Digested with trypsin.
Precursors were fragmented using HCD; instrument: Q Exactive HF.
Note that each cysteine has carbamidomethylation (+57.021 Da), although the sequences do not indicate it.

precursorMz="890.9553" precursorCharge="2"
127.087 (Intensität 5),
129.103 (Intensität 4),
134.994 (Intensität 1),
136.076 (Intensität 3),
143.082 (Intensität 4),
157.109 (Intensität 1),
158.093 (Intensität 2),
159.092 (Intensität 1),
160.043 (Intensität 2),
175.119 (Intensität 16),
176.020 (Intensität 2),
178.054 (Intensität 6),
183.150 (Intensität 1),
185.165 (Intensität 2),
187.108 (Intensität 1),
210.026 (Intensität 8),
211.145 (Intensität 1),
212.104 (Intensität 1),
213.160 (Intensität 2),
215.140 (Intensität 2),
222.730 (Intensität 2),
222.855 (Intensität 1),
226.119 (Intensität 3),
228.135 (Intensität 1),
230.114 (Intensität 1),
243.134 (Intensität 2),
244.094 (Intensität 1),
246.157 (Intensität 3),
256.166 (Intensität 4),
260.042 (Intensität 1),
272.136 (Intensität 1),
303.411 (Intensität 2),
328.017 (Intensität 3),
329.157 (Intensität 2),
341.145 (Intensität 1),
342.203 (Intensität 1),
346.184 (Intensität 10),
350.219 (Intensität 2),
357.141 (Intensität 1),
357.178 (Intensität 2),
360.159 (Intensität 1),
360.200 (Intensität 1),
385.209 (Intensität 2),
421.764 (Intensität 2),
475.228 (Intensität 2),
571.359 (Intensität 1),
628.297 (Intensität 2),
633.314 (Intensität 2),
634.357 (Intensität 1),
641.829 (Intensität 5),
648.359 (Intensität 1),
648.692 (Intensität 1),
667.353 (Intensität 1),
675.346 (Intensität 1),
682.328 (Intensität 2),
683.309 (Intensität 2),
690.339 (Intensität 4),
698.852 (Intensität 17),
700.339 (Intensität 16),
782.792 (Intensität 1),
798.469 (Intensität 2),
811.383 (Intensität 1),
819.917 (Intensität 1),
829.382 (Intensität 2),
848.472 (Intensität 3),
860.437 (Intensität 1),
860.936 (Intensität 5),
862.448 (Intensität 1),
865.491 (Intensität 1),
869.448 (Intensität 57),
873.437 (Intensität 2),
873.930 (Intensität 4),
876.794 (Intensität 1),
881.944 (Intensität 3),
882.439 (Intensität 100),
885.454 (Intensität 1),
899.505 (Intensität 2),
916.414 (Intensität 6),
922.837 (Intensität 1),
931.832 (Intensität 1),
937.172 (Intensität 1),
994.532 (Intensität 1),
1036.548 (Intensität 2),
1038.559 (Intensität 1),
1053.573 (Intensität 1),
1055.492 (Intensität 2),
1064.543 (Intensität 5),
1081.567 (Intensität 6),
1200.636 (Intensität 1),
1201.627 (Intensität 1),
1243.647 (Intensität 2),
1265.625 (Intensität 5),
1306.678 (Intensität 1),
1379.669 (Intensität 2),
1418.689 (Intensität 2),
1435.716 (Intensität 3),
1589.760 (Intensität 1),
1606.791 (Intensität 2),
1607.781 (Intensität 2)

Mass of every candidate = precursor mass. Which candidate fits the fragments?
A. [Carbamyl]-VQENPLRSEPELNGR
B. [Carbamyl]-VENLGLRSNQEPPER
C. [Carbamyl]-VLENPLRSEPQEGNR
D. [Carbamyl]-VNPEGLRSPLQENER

[Carbamyl]-VLENPLRSEPQEGNR, option C. In terms of matched b and y ions, the counts are 6 for A, 5 for B, 17 for C and 5 for D.

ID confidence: probable
Labelled peaks: 143.082 b1, 157.109 y1-H2O, 158.093 y1-NH3, 175.119 y1, 183.150 internal PL-CO, 211.145 internal PL, 212.104 internal NP, 215.140 internal LE-CO, 226.119 internal PQ, 243.134 internal LE, 244.094 internal EN, 256.166 b2, 272.136 y2-NH3, 329.157 y3-NH3, 341.145 internal ENP, 346.184 y3, 357.178 internal LEN, 385.209 b3, 475.228 y4, 633.314 y11-NH3++, 641.829 y11++, 682.328 y6-H2O, 683.309 y6-NH3, 690.339 y12-NH3++, 698.852 y12++, 700.339 y6, 819.917 y14++, 829.382 y7, 848.472 b7-NH3, 865.491 b7, 881.944 parent-H2O++, 882.439 parent-NH3++, 916.414 y8, 1053.573 a9, 1055.492 y9-NH3, 1064.543 b9-NH3, 1081.567 b9, 1265.625 y11-NH3, 1306.678 b11, 1379.669 y12-NH3, 1418.689 b12-NH3, 1435.716 b12, 1589.760 b14-NH3, 1606.791 b14, 1607.781 b14 isotope